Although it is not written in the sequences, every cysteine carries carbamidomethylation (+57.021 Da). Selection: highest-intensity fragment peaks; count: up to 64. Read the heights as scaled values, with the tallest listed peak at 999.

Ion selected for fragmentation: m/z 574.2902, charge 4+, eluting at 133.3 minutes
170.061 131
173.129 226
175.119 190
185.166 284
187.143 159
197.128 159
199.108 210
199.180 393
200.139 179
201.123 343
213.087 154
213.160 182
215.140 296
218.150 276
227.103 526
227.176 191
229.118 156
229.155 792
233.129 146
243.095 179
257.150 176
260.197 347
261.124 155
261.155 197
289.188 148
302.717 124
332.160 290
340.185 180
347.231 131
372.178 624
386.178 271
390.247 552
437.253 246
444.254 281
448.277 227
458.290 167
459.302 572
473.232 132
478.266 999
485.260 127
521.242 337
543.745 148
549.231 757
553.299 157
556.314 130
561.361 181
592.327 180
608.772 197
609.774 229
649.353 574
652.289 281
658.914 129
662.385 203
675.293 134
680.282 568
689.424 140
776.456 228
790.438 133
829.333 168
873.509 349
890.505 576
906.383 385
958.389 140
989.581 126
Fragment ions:
b4 549.23
b5 680.28
b7 906.38
y8 873.51
y2 260.20
a5 652.29
b3 386.18
y8^2 437.25
y7 776.46
y4 448.28
y5 561.36
internal PEI 340.19
y6 689.42
y3 347.23
Candidate: RDNYMPEISTVDPSQLTSIK (99%)
Calculated monoisotopic mass: 2293.1260 Da
Intensity explained: 24%
Backbone bonds with an ion: 11 of 19
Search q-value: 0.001
Protein match: Small ribosomal subunit protein eS17 (rps-17, O01692)
Taxon: Caenorhabditis elegans
Residues the ladder does not order: R1-N3, P6-E7, I8-D12, I19-K20

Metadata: Organisms in this study: Caenorhabditis elegans and Homo sapiens. Proteins were cut into peptides with trypsin. The instrument in this experiment was Q Exactive HF; ions were fragmented by HCD.